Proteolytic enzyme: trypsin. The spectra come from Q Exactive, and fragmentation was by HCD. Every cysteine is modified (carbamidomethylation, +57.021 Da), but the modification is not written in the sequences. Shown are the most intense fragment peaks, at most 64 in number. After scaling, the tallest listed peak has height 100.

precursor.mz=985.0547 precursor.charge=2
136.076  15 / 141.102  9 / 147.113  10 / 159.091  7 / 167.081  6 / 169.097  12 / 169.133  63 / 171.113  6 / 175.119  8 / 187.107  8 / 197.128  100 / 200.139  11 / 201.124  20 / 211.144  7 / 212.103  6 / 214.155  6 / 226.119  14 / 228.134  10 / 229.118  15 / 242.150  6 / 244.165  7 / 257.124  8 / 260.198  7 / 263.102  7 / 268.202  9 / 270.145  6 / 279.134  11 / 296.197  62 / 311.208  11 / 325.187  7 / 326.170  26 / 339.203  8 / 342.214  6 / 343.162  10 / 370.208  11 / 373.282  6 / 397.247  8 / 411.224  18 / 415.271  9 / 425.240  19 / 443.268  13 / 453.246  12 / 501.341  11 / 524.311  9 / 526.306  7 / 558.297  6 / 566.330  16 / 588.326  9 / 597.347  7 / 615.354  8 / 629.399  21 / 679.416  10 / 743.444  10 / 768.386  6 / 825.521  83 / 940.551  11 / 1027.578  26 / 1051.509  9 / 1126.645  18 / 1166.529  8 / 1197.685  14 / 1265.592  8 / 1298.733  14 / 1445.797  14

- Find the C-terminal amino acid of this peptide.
  Lysine, symbol K.

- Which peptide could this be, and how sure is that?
  1) DIPVVFTAVSDPVGAQLIK | 0.99

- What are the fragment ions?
  147.113 y1
260.198 y2
373.282 y3
501.341 y4
629.399 y6
825.521 y8
940.551 y9
1027.578 y10
1126.645 y11
1197.685 y12
1298.733 y13
1445.797 y14
229.118 b2
326.170 b3
425.240 b4
524.311 b5
201.124 a2
397.247 a4
228.134 VGA internal
257.124 GAQ internal
296.197 PVV internal
325.187 PVGA internal
370.208 GAQL internal
443.268 PVVF internal
453.246 PVGAQ internal
566.330 PVGAQL internal
615.354 PVVFTA internal

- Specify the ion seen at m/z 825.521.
  What appears at m/z 825.521 is y8, namely the last 8 residues (PVGAQLIK), charge 1+.

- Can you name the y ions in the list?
  y1, y2, y3, y4, y6, y8, y9, y10, y11, y12, y13 and y14.

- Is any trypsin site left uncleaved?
  Count: 0.

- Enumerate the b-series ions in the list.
  b2, b3, b4 and b5.